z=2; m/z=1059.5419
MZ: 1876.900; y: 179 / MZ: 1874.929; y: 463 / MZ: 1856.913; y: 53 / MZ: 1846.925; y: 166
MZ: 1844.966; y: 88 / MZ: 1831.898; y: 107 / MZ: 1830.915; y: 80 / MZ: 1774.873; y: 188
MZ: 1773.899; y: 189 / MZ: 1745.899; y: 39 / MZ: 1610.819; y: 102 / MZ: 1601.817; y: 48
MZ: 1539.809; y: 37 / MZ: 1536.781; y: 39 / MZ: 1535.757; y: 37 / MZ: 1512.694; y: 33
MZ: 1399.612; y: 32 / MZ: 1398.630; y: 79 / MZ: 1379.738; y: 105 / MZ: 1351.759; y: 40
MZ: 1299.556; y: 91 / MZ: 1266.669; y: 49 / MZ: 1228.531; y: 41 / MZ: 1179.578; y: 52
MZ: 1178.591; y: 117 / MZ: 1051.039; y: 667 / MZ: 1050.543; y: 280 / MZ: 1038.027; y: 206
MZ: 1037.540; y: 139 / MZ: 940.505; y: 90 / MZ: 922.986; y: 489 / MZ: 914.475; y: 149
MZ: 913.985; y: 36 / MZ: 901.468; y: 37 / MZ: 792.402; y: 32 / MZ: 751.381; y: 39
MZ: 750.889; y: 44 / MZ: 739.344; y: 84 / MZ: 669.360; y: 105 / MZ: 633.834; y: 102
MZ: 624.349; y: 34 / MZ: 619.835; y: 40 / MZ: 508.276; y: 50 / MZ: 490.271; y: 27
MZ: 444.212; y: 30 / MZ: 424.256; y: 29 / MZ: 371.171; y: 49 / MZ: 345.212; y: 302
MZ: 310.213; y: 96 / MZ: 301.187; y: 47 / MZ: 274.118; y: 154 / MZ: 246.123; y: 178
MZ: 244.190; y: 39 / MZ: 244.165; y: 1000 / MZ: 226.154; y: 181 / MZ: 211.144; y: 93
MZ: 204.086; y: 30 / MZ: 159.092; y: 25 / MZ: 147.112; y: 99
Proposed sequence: SWPLVNSRPTQIC(cam)AYTPK
Chance of being right: 0.99
Mods: carbamidomethylation on C13
Chemical formula: C95H148N26O27S
Theoretical neutral mass: 2117.0728 Da
Matched intensity: 76%
Bonds covered: 11 of 17
Source protein: Peptidase S1 domain-containing protein (NEZAVI_LOCUS10082, A0A9P0HFB8)
Protein positions: 472-489
Precursor neutral mass: 2117.069 Da
Labelled peaks: 147.112 [y(1)+]; 159.092 [immonium W]; 211.144 [int PL]; 226.154 [y(2)-H2O+]; 244.165 [y(2)+]; 246.123 [a(2)+]; 274.118 [b(2)+]; 310.213 [int PLV]; 345.212 [y(3)+]; 371.171 [b(3)+]; 424.256 [int PLVN]; 490.271 [y(4)-H2O+]; 508.276 [y(4)+]; 633.834 [b(11)++]; 739.344 [y(6)+]; 913.985 [y(16)-H2O++]; 914.475 [y(16)-NH3++]; 922.986 [y(16)++]; 940.505 [b(8)+]; 1037.540 [b(9)+]; 1050.543 [prec-H2O++]; 1051.039 [prec-NH3++]; 1178.591 [y(10)+]; 1266.669 [b(11)+]; 1379.738 [b(12)+]; 1535.757 [y(13)+]; 1610.819 [b(14)+]; 1773.899 [b(15)+]; 1844.966 [y(16)+]; 1846.925 [a(16)+]; 1856.913 [b(16)-H2O+]; 1874.929 [b(16)+]

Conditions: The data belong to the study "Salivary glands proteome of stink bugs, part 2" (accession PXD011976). Sample species: Nezara viridula. Sample details: material: salivary glands; sex and stage: mature female; extract: soluble protein extract, trypsin digest. Proteolytic enzyme: trypsin. For these measurements the instrument was Q Exactive Plus.